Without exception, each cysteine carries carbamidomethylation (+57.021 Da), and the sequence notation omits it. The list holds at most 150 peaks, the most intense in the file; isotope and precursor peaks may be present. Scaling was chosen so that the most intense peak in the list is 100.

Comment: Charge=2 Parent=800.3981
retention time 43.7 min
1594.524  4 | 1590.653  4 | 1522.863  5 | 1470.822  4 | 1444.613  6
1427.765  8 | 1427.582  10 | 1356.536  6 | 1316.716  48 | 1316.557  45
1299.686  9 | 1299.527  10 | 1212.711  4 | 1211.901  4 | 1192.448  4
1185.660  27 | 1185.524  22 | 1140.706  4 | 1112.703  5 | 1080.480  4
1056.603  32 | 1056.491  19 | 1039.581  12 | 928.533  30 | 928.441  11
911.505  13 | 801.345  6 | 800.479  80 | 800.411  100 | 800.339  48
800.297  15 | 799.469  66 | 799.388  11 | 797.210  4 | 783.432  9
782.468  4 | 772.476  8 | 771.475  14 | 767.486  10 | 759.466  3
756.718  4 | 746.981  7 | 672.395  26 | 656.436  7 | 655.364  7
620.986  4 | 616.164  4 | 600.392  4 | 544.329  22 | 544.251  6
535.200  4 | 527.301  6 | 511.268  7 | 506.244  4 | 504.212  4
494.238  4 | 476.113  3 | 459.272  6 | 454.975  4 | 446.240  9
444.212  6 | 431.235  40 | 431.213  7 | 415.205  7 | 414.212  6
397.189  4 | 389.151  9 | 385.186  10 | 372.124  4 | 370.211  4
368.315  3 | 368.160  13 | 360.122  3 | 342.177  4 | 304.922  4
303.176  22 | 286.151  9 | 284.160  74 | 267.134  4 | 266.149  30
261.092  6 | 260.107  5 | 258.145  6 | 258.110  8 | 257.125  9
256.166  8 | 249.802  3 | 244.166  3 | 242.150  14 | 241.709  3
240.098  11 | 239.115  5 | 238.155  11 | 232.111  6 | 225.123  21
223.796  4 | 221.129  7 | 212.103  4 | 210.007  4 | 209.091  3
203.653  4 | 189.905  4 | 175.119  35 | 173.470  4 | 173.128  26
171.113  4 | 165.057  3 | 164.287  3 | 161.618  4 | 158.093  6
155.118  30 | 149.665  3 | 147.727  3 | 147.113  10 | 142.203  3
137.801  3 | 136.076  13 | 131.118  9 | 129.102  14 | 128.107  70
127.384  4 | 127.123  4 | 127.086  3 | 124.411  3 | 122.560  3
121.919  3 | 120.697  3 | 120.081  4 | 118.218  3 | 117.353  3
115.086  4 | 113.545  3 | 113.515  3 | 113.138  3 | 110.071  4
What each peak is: y1 (175.119); y2 (303.176); y3 (431.235); y4 (544.329); y5 (672.395); b2 (284.160); b3 (415.205); b4 (544.251); b7 (928.441); b8 (1056.491); y1-NH3 (158.093); y2-NH3 (286.151); y3-NH3 (414.212); y4-NH3 (527.301); y5-NH3 (655.364); b2-H2O (266.149); b2-NH3 (267.134); b3-H2O (397.189); a1 (128.107); a2 (256.166); internal QQL (370.211); internal QQQ (385.186); internal QME (389.151)
Top hit: [Acetyl]-LQMEQQQQLQQR - 0.99
Modified residues: acetylation on the N-terminus; Error: -1.2 ppm; Explained intensity: 28%; Protein: Mitochondrial import receptor subunit TOM22 homolog (TOMM22, Q9NS69); Location: 106-117; Order not fixed by the main ion series: L1-Q2

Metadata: Derived from Homo sapiens. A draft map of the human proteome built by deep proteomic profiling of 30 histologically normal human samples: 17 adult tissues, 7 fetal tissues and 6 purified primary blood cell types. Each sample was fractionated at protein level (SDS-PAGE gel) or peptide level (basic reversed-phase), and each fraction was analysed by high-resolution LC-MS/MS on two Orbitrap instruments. Conditions of this sample: clinical group: histologically normal; time: adult; material: adrenal gland; extract: SDS-PAGE gel protein fractionation; method: gel fractionation, LTQ Orbitrap Elite; fraction: 21. Proteolysis: trypsin. The fragmentation method was HCD.